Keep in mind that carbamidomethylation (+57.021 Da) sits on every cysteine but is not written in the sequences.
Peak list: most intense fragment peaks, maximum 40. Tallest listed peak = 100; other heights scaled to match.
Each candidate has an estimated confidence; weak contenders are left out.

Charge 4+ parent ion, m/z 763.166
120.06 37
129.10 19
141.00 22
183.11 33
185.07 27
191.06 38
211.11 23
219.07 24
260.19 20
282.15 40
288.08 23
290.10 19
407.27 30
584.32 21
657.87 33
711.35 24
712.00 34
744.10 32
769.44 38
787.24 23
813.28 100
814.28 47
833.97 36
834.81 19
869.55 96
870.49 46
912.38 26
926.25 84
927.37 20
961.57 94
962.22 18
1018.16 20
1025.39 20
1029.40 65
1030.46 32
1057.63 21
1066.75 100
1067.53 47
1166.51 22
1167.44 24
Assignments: 260.19 y2 +LK, 1029.40 y9, 584.32 y10++ +H, 769.44 y14++, 833.97 y15++ +E, 869.55 y16++ +A, 926.25 y17++ +L, 961.57 y18++ +A, 1018.16 y19++ +L, 1066.75 y20++ +P, 711.35 y20+++, 219.07 b2 +AF, 129.10 y1-H2O, 1057.63 y20-H2O++, 288.08 b3-H2O, 191.06 a2, 1166.51 y10 or y22++, 120.06 imm F, 1030.46 y9 13C
Candidate: AFSVALESIPLALAENSGLHPIETLSELK (0.90)
Elemental formula: C138H225N33O44; Theoretical neutral mass: 3048.6383 Da; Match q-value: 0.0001; Observed mass: 3048.635 Da; Order not fixed by the main ion series: A1-F2, S3-I9, N16-L19, P21-E27, L28-K29

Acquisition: The study's record names Drosophila melanogaster and Homo sapiens. Conditions of this sample: strain: S2. Protease: trypsin. Acquisition instrument: Orbitrap Fusion. Fragment m/z values are accurate only to about 0.5.